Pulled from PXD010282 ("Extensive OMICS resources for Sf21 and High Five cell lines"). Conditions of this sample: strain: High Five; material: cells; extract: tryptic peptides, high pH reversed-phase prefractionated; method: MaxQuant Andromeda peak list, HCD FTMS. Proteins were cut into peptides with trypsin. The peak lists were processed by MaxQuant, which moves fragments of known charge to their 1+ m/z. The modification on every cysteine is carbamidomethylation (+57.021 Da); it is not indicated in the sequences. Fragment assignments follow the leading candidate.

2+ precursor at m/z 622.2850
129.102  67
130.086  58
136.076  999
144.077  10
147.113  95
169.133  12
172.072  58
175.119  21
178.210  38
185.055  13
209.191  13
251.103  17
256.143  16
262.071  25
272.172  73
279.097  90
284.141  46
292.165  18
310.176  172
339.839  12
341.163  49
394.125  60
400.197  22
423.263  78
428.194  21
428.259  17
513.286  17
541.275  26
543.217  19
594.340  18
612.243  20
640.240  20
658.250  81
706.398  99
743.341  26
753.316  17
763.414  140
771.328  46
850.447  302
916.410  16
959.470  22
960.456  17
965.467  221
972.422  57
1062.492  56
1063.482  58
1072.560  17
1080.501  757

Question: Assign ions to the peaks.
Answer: 147.113 [y1] | 310.176 [y2] | 423.263 [y3] | 706.398 [y5] | 763.414 [y6] | 850.447 [y7] | 965.467 [y8] | 1080.501 [y9] | 279.097 [b2] | 394.125 [b3] | 129.102 [y1-18] | 130.086 [y1-17] | 292.165 [y2-18] | 1062.492 [y9-18] | 1063.482 [y9-17] | 262.071 [b2-17] | 251.103 [a2] | 256.143 [PW-28 internal] | 284.141 [PW internal] | 341.163 [GPW internal] | 428.194 [SGPW internal] | 136.076 [imm(Y)]

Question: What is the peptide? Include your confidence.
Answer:
1. YN(+0.98)DSGPWIYK	99%

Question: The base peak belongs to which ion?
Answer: What appears at m/z 136.076 is imm(Y), namely the immonium ion of tyrosine.

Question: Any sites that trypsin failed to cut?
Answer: It has none.

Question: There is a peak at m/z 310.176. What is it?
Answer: m/z 310.176: y2, the last 2 residues (YK), charge 1+.

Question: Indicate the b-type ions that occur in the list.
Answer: b2 and b3.